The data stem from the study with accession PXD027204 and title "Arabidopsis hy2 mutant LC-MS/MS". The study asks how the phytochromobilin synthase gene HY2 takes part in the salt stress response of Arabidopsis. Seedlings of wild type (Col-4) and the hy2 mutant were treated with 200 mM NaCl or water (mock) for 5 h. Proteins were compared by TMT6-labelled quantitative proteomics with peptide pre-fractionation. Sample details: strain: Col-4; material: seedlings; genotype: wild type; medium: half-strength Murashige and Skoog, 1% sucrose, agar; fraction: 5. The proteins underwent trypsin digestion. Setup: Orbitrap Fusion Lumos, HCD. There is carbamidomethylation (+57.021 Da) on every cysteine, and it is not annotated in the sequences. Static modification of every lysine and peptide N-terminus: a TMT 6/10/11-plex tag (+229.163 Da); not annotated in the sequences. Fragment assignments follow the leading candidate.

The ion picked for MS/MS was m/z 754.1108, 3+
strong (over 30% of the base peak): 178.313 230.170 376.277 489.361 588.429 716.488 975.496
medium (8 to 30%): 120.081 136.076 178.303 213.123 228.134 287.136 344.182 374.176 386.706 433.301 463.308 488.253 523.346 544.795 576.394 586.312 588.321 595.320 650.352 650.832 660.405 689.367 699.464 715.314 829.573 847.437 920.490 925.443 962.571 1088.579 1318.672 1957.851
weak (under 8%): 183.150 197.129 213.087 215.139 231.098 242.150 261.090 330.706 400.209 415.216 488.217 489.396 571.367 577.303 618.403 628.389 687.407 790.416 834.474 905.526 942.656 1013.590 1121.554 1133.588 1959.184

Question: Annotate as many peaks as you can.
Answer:
376.277  y(1)
489.361  y(2)
588.429  y(3)
716.488  y(4)
829.573  y(5)
942.656  y(6)
588.321  b(4)
689.367  b(5)
790.416  b(6)
847.437  b(7)
975.496  b(8)
1088.579  b(9)
1318.672  b(11)
699.464  y(4)-NH3
197.129  internal IT-H2O
213.087  internal TE-H2O
215.139  internal IT
228.134  internal QV
231.098  internal TE
242.150  internal QI
287.136  internal TGQ
344.182  internal ITE
230.170  cleaved tag

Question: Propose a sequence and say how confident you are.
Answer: SDGVTTGQITEILQVIK
Certainty: high

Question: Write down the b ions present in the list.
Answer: b4, b5, b6, b7, b8, b9 and b11.

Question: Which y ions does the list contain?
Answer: y1, y2, y3, y4, y5 and y6.

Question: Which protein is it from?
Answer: Protein PHYLLO, chloroplastic (PHYLLO, Q15KI9), residues 569 to 585; number of other genes with the same peptide: 3.

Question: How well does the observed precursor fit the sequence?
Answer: Computed m/z 754.1103, giving +0.6 ppm error.